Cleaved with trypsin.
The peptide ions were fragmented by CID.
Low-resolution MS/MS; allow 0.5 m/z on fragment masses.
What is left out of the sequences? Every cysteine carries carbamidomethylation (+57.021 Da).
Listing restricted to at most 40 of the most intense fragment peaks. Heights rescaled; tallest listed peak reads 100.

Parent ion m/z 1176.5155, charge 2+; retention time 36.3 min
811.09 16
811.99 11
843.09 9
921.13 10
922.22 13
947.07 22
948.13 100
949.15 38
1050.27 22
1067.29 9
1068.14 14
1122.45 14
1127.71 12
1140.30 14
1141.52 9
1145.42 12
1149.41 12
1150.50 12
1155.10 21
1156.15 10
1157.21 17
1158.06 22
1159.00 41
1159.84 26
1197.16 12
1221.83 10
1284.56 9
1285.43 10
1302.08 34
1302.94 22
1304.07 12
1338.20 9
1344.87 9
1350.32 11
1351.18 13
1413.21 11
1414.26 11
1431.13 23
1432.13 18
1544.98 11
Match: VKSEYNSLEFSEQCTNCEK
ID confidence: 90%
Modifications: only the fixed ones
Theoretical neutral mass: 2351.0046 Da
Explained intensity: 33%
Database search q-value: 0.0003
Measured neutral mass: 2351.016 Da
Matched peaks:
811.09: y6
811.99: y6+i
921.13: b8
1050.27: b9
1068.14: y8
1155.10: y9
1156.15: y9+i
1197.16: b10
1302.08: y10
1302.94: y10+i
1413.21: b12 or y11-H2O
1414.26: y11-NH3
1431.13: y11
1432.13: y11+i